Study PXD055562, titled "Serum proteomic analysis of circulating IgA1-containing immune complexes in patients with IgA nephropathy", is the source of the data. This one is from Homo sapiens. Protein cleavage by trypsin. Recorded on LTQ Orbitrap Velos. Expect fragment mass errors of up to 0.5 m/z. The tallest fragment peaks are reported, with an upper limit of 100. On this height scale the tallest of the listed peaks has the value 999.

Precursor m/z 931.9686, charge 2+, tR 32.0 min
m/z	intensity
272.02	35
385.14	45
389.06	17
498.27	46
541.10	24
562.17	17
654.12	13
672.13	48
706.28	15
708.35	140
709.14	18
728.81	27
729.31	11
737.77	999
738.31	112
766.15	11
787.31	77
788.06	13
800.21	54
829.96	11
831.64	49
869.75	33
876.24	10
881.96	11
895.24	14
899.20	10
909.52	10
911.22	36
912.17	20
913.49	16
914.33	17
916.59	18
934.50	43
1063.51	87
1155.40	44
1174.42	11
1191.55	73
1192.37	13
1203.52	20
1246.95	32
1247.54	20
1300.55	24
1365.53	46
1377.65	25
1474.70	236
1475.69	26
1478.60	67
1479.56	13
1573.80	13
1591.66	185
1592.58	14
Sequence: GECVPGEQEPEPILIPR 99%
Elemental formula: C81H131N21O27S | Monoisotopic mass: 1861.9244 Da | Precursor mass error: -0.9 ppm | Backbone bonds with an ion: 10 of 16 | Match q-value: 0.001 | Protein match: Protein AMBP (AMBP, P02760) | Location: 186-202 | Observed mass: 1861.923 Da | Stretches of unproven order: G1-C3, G6-E7, P10-E11, P12-I13, P16-R17
Peak assignments: 737.77 = y13++ | 1474.70 = y13+ | 1591.66 = b15+ | 708.35 = y6+ | 1063.51 = y9+ | 787.31 = y14++ | 1191.55 = y10+ | 1478.60 = b14+ | 800.21 = b8+ | 672.13 = b7+ | 498.27 = y4+ | 1365.53 = b13+ | 385.14 = y3+ | 1155.40 = b11+ | 934.50 = y8+ | 911.22 = b9-H2O+ | 728.81 = y13-H2O++ | 1475.69 = y13+ iso1 | 1377.65 = y12+ | 389.06 = b4+ | 1592.58 = b15+ iso1 | 654.12 = b7-H2O+ | 1192.37 = y10+ iso1 | 1479.56 = b14+ iso1